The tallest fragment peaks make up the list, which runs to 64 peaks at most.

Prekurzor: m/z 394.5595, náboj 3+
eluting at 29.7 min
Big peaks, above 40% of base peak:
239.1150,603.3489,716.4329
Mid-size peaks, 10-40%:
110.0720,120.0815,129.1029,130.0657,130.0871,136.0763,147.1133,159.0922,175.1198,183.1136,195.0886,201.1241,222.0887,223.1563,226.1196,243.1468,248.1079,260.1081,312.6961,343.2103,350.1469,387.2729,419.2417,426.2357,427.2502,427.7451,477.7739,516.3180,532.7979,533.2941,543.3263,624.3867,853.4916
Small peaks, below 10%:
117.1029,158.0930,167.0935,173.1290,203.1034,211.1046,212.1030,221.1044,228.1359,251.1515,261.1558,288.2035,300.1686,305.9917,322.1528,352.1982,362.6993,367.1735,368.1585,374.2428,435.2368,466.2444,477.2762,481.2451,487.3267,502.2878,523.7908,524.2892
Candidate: VQTHISEVIR (good, 90%)
Theoretical neutral mass: 1180.6564 Da
Precursor mass error: +0.2 ppm
Backbone bonds with an ion: 8 of 9
Protein match: Serine/threonine-protein phosphatase 6 regulatory subunit 2 (PPP6R2, O75170)
Protein positions: 496-505
Species: Homo sapiens
Precursor neutral mass: 1180.657 Da
Annotation: 110.0720 immonium H, 158.0930 y1-NH3+, 175.1198 y1+, 228.1359 b2+, 288.2035 y2+, 352.1982 THI internal, 367.1735 QTH internal, 387.2729 y3+, 427.2502 y7++, 466.2444 b4+, 477.7739 y8++, 516.3180 y4+, 532.7979 y9-H2O++, 533.2941 y9-NH3++, 603.3489 y5+, 716.4329 y6+, 853.4916 y7+

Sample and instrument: Biological source: Homo sapiens. How were the ions fragmented? By HCD.